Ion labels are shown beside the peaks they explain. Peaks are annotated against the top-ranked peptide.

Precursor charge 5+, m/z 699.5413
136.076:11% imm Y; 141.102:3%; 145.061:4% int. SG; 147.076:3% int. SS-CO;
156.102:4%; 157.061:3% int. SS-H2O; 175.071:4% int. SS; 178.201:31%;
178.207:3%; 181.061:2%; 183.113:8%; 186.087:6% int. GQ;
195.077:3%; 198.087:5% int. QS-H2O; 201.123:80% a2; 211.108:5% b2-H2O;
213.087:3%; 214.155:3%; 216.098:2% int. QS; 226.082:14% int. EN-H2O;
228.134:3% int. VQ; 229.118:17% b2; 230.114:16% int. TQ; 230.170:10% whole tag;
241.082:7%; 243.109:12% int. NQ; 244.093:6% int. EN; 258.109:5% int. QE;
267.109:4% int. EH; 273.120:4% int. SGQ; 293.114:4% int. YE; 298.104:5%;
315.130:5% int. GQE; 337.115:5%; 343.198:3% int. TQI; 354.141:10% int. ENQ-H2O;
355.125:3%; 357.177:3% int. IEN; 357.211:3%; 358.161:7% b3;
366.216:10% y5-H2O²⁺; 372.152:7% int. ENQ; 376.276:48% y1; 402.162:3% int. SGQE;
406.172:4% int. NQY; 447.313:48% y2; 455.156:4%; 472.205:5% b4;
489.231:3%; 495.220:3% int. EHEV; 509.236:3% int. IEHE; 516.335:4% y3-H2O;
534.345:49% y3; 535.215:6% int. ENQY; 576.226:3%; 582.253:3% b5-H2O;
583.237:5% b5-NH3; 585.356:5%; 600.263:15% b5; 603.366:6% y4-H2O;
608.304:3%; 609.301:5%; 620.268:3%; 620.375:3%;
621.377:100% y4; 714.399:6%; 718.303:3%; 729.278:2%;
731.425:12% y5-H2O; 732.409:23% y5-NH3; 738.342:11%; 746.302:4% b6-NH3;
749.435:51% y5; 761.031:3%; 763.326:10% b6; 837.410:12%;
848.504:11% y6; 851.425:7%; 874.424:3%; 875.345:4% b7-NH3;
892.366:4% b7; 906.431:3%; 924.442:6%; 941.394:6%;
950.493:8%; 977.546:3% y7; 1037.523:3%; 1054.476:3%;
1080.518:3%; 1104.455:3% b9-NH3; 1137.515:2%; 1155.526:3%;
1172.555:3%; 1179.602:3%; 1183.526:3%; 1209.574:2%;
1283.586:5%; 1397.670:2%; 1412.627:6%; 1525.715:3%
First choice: DIENQYETQITQIEHEVSSSGQEVQSSAK[TMT6plex]
Reliability: 0.90
Modifications: a TMT 6/10/11-plex tag on K29
Elemental formula: C143[13C]4H234N39[15N]O58
Monoisotopic mass: 3492.6695 Da
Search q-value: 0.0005
Species: Homo sapiens
Precursor neutral mass: 3492.670 Da
Residues whose order the peaks leave open: D1-I2, T8-Q22

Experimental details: Sample: Mus musculus. The sample: run type: fraction series; material: liver; genotype: Hlcs floxed; time: 24 h fasted; tmt mix: eGFP-injected control and iCre-injected Hlcs liver knockout; fraction: 8. The protein sample was treated with trypsin for digestion. Setup: Orbitrap Fusion Lumos, HCD.